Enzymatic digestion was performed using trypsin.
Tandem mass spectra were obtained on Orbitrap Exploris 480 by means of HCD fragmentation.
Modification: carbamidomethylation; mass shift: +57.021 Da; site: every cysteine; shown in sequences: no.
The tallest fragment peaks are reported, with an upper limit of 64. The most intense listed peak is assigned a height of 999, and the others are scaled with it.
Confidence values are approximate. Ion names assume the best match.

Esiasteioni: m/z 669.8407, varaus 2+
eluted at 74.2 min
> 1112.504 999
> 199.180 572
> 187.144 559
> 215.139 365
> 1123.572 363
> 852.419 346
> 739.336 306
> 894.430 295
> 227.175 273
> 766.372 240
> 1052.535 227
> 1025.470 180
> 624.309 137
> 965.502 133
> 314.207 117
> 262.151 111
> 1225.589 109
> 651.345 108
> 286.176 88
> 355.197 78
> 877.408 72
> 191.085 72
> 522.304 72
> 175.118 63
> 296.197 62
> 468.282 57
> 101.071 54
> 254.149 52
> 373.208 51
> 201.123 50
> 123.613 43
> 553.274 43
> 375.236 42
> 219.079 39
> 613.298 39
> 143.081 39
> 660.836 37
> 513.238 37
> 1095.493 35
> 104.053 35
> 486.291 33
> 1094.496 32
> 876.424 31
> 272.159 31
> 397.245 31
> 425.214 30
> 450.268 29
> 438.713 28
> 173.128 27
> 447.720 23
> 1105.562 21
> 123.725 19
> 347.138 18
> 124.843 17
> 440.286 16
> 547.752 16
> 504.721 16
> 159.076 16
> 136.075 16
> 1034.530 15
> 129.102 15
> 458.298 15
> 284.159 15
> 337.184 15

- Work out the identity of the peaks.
  175.118 y1, 262.151 y2, 375.236 y3, 522.304 y4, 651.345 y5, 766.372 y6, 894.430 y7, 447.720 y7++, 1025.470 y8, 513.238 y8++, 1112.504 y9, 1225.589 y10, 613.298 y10++, 227.175 b2, 314.207 b3, 876.424 y7-H2O, 877.408 y7-NH3, 438.713 y7-H2O++, 504.721 y8-NH3++, 1094.496 y9-H2O, 547.752 y9-H2O++, 296.197 b3-H2O, 199.180 a2, 660.836 precursor-H2O++, 173.128 int LS-CO, 191.085 int SM-CO, 201.123 int LS, 219.079 int SM, 347.138 int SMQ, 101.071 imm(Q), 104.053 imm(M), 1095.493 y9-H2O iso1

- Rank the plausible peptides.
  ILSMQDEFISR
P(correct): 0.99
Probable co-eluting peptide: TLASLIDAQYSR, 2+, precursor 669.36. Ions: 215.139 b2, 286.176 b3, 373.208 b4, 425.214 y3, 486.291 b5, 553.274 y4, 624.309 y5, 739.336 y6, 852.419 y7, 965.502 y8, 1052.535 y9, 1123.572 y10